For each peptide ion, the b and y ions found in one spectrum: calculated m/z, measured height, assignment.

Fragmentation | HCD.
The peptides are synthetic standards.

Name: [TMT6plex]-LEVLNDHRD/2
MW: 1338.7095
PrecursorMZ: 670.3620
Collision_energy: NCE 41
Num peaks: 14
290.146 7 y2
343.254 18 b1
427.205 100 y3
472.297 51 b2
542.232 3 y4
571.365 31 b3
603.843 2 b8^2
684.449 22 b4
769.359 3 y6
798.492 11 b5
868.427 6 y7
913.519 54 b6
997.470 6 y8
1050.578 5 b7

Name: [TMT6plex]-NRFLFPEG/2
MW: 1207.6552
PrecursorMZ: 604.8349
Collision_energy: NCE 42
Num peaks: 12
205.082 10 y2
302.135 100 y3
344.213 9 b1
380.737 32 b4^2
449.203 10 y4
454.271 17 b5^2
500.314 17 b2
502.798 13 b6^2
567.319 9 b7^2
647.383 17 b3
760.467 25 b4
907.535 13 b5

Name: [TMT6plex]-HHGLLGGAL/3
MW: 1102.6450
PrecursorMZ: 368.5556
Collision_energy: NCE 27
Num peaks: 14
132.102 37 y1
203.139 4 y2
252.648 4 b2^2
281.158 57 b3^2
337.700 62 b4^2
367.229 7 b1
394.242 20 b5^2
422.753 26 b6^2
451.264 100 b7^2
486.782 16 b8^2
504.288 5 b2
561.310 6 b3
674.394 5 b4
901.521 1 b7

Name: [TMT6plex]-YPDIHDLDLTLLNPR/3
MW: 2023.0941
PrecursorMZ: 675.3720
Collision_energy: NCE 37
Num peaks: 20
175.119 10 y1
272.172 10 y2
393.234 16 b1
428.232 15 b5^2
485.745 57 b6^2
499.299 9 y4
542.287 6 b7^2
599.801 32 b8^2
605.313 100 b3
612.383 13 y5
653.859 9 y11^2
656.343 4 b9^2
713.430 28 y6
718.397 52 b4
826.515 30 y7
855.456 2 b5
941.541 29 y8
1054.625 27 y9
1169.652 32 y10
1306.711 3 y11

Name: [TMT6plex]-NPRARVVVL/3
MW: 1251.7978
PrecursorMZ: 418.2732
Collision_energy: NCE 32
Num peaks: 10
132.102 100 y1
231.170 33 y2
299.187 52 b3^2
344.213 48 b1
412.756 24 b5^2
455.303 33 y8^2
462.290 14 b6^2
511.825 38 b7^2
561.359 14 b8^2
656.445 24 y6

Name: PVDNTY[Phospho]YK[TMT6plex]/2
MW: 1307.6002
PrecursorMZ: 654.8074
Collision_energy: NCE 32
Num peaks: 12
197.128 39 b2
312.155 44 b3
376.276 100 y1
426.198 14 b4
442.212 8 y4^2
527.246 6 b5
539.339 62 y2
782.369 40 y3
883.416 23 y4
997.459 24 y5
1112.486 38 y6
1211.555 6 y7